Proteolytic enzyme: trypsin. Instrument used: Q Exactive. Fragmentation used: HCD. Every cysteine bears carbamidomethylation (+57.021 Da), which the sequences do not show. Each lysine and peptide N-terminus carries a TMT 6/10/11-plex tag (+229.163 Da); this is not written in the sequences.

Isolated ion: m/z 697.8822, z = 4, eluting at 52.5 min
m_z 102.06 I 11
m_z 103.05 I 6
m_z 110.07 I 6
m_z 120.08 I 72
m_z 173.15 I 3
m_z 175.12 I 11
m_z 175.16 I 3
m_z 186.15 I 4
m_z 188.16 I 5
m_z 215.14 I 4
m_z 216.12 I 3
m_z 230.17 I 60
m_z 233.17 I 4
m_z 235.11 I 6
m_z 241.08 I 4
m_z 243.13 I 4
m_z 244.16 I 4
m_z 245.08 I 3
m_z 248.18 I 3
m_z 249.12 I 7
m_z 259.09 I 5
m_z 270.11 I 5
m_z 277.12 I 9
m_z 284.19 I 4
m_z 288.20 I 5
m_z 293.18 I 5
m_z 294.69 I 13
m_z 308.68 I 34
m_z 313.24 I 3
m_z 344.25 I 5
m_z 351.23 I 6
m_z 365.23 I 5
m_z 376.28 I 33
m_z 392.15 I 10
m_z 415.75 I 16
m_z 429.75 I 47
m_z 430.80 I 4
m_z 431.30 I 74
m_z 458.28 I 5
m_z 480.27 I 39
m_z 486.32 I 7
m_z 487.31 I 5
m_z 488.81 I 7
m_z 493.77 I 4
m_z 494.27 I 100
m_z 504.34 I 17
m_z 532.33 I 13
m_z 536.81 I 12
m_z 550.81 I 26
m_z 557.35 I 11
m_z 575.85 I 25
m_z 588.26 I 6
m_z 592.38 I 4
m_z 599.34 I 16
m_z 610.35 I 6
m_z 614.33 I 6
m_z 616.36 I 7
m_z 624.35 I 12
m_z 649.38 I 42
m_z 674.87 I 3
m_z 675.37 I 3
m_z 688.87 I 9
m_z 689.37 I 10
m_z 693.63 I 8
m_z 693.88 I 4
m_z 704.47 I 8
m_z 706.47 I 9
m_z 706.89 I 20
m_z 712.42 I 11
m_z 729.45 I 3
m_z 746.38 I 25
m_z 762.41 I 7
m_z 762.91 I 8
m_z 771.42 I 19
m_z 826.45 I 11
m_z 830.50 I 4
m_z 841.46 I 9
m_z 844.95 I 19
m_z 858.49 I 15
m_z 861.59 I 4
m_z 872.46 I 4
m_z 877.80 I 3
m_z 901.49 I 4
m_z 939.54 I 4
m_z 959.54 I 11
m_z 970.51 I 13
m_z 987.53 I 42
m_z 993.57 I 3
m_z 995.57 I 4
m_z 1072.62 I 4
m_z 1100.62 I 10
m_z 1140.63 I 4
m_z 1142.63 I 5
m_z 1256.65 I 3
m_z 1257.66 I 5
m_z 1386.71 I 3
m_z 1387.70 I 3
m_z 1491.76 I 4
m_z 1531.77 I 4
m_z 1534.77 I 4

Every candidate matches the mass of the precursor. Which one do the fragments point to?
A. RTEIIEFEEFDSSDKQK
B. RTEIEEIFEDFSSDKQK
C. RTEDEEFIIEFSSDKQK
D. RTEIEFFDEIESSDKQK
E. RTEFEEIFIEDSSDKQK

Answer: B
Counting the matched b and y ions gives 17 for A, 27 for B, 14 for C, 15 for D and 11 for E.

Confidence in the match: 99%
Labelled peaks: 376.28 is y1; 504.34 is y2; 861.59 is y3; 431.30 is y3^2; 488.81 is y4^2; 532.33 is y5^2; 575.85 is y6^2; 649.38 is y7^2; 706.89 is y8^2; 771.42 is y9^2; 844.95 is y10^2; 901.49 is y11^2; 244.16 is b2^2; 616.36 is b3; 308.68 is b3^2; 729.45 is b4; 365.23 is b4^2; 858.49 is b5; 429.75 is b5^2; 987.53 is b6; 494.27 is b6^2; 1100.62 is b7; 550.81 is b7^2; 624.35 is b8^2; 688.87 is b9^2; 1491.76 is b10; 746.38 is b10^2; 486.32 is y2-H2O; 487.31 is y2-NH3; 599.34 is b3-NH3; 712.42 is b4-NH3; 841.46 is b5-NH3; 970.51 is b6-NH3; 830.50 is a5; 959.54 is a6; 1072.62 is a7; 693.63 is p-NH3^4; 215.14 is EI-CO internal; 235.11 is FS internal; 241.08 is EE-H2O internal; 243.13 is EI internal; 245.08 is ED internal; 249.12 is FE-CO internal; 259.09 is EE internal; 277.12 is FE internal; 392.15 is FED internal; 102.06 is E immonium; 120.08 is F immonium; 230.17 is whole tag; 689.37 is b9^2 13C; 693.88 is p-NH3^4 13C